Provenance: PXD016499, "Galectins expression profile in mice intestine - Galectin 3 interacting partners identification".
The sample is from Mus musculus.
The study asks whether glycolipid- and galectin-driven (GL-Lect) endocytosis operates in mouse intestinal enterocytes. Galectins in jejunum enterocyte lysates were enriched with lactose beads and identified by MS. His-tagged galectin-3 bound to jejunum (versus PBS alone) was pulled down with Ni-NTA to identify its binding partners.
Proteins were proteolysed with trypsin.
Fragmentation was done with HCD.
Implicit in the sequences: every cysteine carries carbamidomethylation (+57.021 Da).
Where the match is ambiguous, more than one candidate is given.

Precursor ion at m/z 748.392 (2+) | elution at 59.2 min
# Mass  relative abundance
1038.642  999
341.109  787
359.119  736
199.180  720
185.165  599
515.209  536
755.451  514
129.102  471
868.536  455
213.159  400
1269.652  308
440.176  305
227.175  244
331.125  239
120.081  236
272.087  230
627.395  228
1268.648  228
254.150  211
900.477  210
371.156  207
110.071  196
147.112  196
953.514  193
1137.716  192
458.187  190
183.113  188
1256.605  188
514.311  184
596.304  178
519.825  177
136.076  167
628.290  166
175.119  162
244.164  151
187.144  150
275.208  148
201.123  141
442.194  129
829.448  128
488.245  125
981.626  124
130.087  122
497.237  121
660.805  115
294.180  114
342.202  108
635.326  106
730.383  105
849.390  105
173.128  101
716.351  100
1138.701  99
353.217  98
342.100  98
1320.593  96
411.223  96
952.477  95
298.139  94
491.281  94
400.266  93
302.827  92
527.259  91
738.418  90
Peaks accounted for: 175.119 [y1 +R] | 488.245 [y4 +PSE] | 716.351 [y6 +VE] | 829.448 [y7 +I] | 900.477 [y8 +A] | 183.113 [b2 +[+26.0157]-VG] | 254.150 [b3 +A] | 497.237 [b5 +EN] | 596.304 [b6 +V]
ID: [+26.0157]-VGAENVAIVEPSER - 0.40